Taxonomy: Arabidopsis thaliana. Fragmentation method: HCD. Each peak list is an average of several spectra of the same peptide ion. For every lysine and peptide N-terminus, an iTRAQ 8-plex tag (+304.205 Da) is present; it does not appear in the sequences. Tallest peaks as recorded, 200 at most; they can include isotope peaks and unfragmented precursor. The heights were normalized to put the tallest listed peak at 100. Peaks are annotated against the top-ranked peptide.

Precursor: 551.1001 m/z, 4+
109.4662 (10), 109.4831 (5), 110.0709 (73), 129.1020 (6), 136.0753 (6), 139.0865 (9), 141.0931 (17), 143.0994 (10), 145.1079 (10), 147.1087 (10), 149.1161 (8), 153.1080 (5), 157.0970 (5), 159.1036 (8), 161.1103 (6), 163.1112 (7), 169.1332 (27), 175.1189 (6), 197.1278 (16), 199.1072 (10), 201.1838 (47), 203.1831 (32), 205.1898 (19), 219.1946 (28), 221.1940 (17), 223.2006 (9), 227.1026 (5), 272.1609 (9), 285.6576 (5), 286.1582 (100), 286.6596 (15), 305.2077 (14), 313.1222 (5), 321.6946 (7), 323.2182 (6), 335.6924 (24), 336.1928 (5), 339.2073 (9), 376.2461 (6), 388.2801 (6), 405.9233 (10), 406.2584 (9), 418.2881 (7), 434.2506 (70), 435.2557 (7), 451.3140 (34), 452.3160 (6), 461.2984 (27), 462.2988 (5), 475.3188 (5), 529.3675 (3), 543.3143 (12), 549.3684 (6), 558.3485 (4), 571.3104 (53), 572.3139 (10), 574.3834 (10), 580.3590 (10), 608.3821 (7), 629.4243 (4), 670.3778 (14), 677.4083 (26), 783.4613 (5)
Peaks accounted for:
110.0709: immonium H
169.1332: internal PV-CO
197.1278: internal PV
199.1072: internal PE-CO
227.1026: internal PE
286.1582: b(2)++
286.6596: b(2)++ 13C
305.2077: cleaved tag
335.6924: b(3)++
336.1928: b(3)++ 13C
339.2073: y(3)++
405.9233: b(5)+++
406.2584: b(5)+++ 13C
434.2506: b(1)
435.2557: b(1) 13C
451.3140: y(1)
452.3160: y(1) 13C
543.3143: a(2)
571.3104: b(2)
572.3139: b(2) 13C
580.3590: y(2)
608.3821: b(5)++
629.4243: internal KPV
670.3778: b(3)
677.4083: y(3)
783.4613: b(4)
Suggested sequence: EHVIKPVIPEK [99%]
Mods: only the fixed ones | Formula: C81[13C]21H173N24[15N]3O25 | Theoretical neutral mass: 2200.3712 Da | Cleavages seen: 8 of 10